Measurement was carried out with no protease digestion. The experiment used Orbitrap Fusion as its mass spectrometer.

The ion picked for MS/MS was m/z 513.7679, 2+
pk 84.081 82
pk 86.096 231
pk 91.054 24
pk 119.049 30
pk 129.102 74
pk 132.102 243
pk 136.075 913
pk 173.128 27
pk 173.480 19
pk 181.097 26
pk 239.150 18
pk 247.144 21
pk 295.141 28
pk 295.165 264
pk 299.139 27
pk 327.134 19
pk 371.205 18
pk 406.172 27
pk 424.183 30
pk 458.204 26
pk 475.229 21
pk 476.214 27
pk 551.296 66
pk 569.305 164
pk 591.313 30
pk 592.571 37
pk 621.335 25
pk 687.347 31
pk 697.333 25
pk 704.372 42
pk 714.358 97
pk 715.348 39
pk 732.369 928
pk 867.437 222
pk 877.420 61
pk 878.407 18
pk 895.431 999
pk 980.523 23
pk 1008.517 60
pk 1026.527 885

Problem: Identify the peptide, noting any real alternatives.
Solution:
  KQGGPTYYI	confident

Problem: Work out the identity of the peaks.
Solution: b8 895.431; b7 732.369; immonium Y 136.075; parent 1026.527; y2 295.165; y1 132.102; immonium L/I 86.096; a8 867.437; b6 569.305; b7-18 714.358; immonium K-17 84.081; b6-18 551.296; b8-18 877.420; a7 704.372; b7-17 715.348; int. YY-28 299.139; int. YY 327.134; b2-18 239.150; b4 371.205; b8-17 878.407